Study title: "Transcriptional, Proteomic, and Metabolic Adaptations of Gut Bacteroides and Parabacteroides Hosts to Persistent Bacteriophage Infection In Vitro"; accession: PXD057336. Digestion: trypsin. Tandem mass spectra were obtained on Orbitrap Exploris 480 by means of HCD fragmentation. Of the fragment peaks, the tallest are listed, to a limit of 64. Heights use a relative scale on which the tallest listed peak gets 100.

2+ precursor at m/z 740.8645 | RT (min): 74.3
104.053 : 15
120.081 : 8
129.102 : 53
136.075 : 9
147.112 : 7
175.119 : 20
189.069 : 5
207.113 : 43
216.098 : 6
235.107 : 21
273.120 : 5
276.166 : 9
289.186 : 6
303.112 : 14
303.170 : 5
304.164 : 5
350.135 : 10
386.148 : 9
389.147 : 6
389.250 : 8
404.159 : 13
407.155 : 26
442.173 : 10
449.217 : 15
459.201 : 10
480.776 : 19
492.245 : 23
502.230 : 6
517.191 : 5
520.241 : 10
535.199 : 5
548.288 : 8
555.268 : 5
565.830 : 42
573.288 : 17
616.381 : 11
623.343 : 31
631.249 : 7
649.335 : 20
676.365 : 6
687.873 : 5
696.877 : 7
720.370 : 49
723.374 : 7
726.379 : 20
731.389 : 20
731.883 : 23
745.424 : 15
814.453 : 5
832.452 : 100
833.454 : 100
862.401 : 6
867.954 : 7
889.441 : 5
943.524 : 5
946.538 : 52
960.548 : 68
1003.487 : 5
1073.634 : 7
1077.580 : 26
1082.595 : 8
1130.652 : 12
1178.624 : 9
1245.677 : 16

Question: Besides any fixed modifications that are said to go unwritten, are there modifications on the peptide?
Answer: Yes. Modification entry: carbamidomethylation on C11.

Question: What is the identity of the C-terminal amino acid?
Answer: Lysine (K)

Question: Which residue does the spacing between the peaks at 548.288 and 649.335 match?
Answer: It works out to 101.047, which fits threonine (T) (residue mass 101.048).

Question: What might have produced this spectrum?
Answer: MGNTMLLATVC[Carbamidomethyl]AAK 0.90

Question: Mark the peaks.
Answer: 147.112 y(1), 289.186 y(3), 449.217 y(4), 548.288 y(5), 649.335 y(6), 720.370 y(7), 833.454 y(8), 946.538 y(9), 1077.580 y(10), 1178.624 y(11), 189.069 b(2), 303.112 b(3), 404.159 b(4), 535.199 b(5), 129.102 y(1)-H2O, 386.148 b(4)-H2O, 517.191 b(5)-H2O, 273.120 int. GNT, 104.053 imm M